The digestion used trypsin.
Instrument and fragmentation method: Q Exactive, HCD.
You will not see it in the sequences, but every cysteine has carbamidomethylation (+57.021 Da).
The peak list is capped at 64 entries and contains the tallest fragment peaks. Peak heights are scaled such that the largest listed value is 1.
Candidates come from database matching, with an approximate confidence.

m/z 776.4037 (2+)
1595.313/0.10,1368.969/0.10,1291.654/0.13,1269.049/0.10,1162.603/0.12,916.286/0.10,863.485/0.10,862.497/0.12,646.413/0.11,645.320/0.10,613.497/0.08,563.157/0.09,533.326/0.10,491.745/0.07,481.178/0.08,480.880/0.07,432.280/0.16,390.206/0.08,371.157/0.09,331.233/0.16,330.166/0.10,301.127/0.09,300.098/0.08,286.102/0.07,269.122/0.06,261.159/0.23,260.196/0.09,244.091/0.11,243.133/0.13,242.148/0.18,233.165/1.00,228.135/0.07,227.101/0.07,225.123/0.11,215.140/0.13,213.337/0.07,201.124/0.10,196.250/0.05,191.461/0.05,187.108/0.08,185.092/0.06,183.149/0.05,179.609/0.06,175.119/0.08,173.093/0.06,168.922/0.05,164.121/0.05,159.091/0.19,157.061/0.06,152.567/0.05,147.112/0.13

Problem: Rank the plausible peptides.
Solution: {"FIENWSELTTALK": "confident"}

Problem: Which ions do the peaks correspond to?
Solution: 147.112 y1 | 159.091 imm. W | 173.093 internal TA | 215.140 internal LT | 225.123 internal IE-H2O | 233.165 a2 | 243.133 internal IE | 244.091 internal EN | 260.196 y2 | 261.159 b2 | 301.127 internal NW | 330.166 internal SEL | 331.233 y3 | 390.206 b3 | 432.280 y4 | 533.326 y5 | 646.413 y6 | 862.497 y8 | 1162.603 y10 | 1291.654 y11

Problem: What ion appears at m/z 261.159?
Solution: m/z 261.159 is b2: the first 2 residues (FI), charge 1+.

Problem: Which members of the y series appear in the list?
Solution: y1, y2, y3, y4, y5, y6, y8, y10 and y11.